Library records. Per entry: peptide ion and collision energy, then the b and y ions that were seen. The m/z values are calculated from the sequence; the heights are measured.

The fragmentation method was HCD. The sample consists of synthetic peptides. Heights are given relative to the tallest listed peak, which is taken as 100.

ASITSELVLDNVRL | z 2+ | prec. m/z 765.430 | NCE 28
159.076 4 b2
272.160 7 b3
288.203 17 y2
373.208 28 b4
387.271 5 y3
460.240 5 b5
501.314 18 y4
589.283 13 b6
616.341 61 y5
629.854 5 y11^2
686.396 4 y12^2
699.883 11 b13^2
702.367 17 b7
729.425 100 y6
801.435 13 b8
828.494 79 y7
914.519 7 b9
941.578 59 y8
1029.546 3 b10
1070.620 34 y9
1143.589 3 b11
1157.652 57 y10
1242.658 4 b12
1258.700 50 y11

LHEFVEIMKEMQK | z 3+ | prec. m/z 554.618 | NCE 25
147.113 13 y1
251.150 46 b2
378.190 3 b6^2
380.193 10 b3
397.699 5 y6^2
406.212 5 y3
454.241 15 y7^2
535.254 8 y4
568.296 5 y9^2
626.330 5 b5
628.821 5 b10^2
641.830 18 y10^2
663.349 13 y5
694.341 3 b11^2
706.352 100 y11^2
755.372 21 b6
758.370 8 b12^2
774.881 10 y12^2
794.390 13 y6
868.456 8 b7
907.474 8 y7
999.497 5 b8
1036.517 5 y8

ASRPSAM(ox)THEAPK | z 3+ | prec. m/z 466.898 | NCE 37
147.113 46 y1
159.076 6 b2
244.166 82 y2
285.653 6 b6^2
291.156 27 y5^2
315.178 23 b3
315.203 14 y3
341.680 7 y6^2
359.171 9 b7^2
409.695 3 b8^2
444.245 20 y4
478.224 58 b9^2
499.262 22 b5
542.746 100 b10^2
570.299 64 b6
578.264 29 b11^2
581.304 24 y5
682.352 16 y6
717.335 19 b7
818.383 29 b8
955.441 4 b9

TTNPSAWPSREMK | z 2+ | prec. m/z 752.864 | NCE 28
147.113 25 y1
203.103 18 b2
278.153 16 y2
317.146 8 b3
572.267 7 b6
594.795 100 y10^2
651.817 64 y11^2
679.812 5 b12^2
747.382 93 y6
758.347 18 b7
933.461 96 y7
1004.498 19 y8
1091.530 7 y9
1188.583 66 y10
1227.575 6 b11
1358.616 9 b12

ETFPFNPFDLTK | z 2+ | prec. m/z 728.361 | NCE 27
147.113 3 y1
231.098 13 b2
248.160 5 y2
361.245 5 y3
378.166 4 b3
475.219 1 b4
476.271 3 y4
539.782 91 y9^2
613.316 58 y10^2
623.340 2 y5
720.393 47 y6
736.330 1 b6
834.436 23 y7
981.504 17 y8
1078.557 100 y9
1225.625 9 y10

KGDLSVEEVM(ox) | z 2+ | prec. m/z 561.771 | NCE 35
166.053 100 y1
186.124 1 b2
265.122 22 y2
301.151 4 b3
414.235 4 b4
501.267 4 b5
600.335 9 b6
729.378 9 b7
822.391 1 y7
858.420 20 b8
957.489 11 b9

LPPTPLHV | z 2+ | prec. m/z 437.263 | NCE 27
211.144 20 b2
255.145 14 y2
332.195 11 y6^2
380.721 100 y7^2
409.245 3 b4
465.282 27 y4
506.297 5 b5
566.330 5 y5
663.382 61 y6
760.435 7 y7

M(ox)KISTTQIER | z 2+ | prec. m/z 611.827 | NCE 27
175.119 12 y1
276.138 48 b2
304.162 4 y2
389.222 54 b3
417.246 4 y3
476.254 4 b4
538.309 6 y9^2
545.304 4 y4
577.301 4 b5
646.352 12 y5
678.349 2 b6
747.400 17 y6
834.432 100 y7
947.516 77 y8
1048.534 4 b9
1075.611 4 y9

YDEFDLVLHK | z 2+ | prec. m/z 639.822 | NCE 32
147.113 12 y1
279.098 100 b2
284.172 65 y2
397.256 46 y3
408.140 34 b3
436.255 5 y7^2
496.324 30 y4
500.777 6 y8^2
558.290 9 y9^2
609.408 29 y5
670.235 6 b5
724.435 56 y6
871.504 63 y7
1000.546 52 y8
1115.573 55 y9

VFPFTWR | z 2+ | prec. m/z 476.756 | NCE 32
175.119 7 y1
247.144 9 b2
305.161 1 y4^2
353.687 55 y5^2
361.198 3 y2
427.221 3 y6^2
462.246 29 y3
609.314 40 y4
706.367 100 y5
853.436 2 y6

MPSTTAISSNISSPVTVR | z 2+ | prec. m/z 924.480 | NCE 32
175.119 10 y1
229.101 7 b2
274.187 2 y2
316.133 9 b3
375.235 4 y3
417.180 4 b4
518.228 3 b5
571.356 9 y5
589.265 14 b6
658.388 10 y6
702.349 6 b7
745.420 27 y7
858.504 9 y8
858.960 4 y17^2
972.547 16 y9
990.456 2 b10
1059.579 29 y10
1146.611 100 y11
1259.695 42 y12
1330.733 30 y13
1431.780 21 y14
1532.828 8 y15
1619.860 12 y16

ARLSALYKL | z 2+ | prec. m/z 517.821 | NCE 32
132.102 3 y1
228.146 2 b2
260.197 25 y2
423.260 3 y3
428.262 1 b4
452.274 2 b8^2
499.299 15 b5
612.383 68 b6
775.446 100 b7
903.541 6 b8